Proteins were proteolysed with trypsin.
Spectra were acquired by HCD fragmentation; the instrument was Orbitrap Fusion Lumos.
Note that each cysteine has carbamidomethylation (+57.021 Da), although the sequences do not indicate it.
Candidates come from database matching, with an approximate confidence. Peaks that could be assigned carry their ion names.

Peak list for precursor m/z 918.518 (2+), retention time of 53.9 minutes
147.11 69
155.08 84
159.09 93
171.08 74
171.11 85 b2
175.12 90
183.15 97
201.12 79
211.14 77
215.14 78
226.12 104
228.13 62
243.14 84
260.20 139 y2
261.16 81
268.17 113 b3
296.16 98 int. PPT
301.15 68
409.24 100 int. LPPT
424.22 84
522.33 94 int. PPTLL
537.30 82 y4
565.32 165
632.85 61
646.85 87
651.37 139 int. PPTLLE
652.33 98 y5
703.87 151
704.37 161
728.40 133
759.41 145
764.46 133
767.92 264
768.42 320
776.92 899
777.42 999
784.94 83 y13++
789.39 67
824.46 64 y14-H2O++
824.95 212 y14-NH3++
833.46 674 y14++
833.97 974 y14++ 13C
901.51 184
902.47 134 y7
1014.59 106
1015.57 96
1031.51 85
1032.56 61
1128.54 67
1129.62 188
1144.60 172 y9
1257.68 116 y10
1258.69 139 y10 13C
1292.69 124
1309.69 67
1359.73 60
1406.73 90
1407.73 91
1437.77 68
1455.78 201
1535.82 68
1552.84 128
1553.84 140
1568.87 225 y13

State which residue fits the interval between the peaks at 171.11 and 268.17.
Gap: 97.06 | Match: proline (P) | Residue mass: 97.05

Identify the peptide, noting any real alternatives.
- GLPPTLLELHLDYNKI, probability 98%

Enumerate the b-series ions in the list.
b2 and b3.

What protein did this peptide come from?
Asporin (ASPN, Q9BXN1), residues 238 to 253.

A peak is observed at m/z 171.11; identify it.
Ion: b2. m/z: 171.11. Corresponds to the first 2 residues (GL), charge 1+.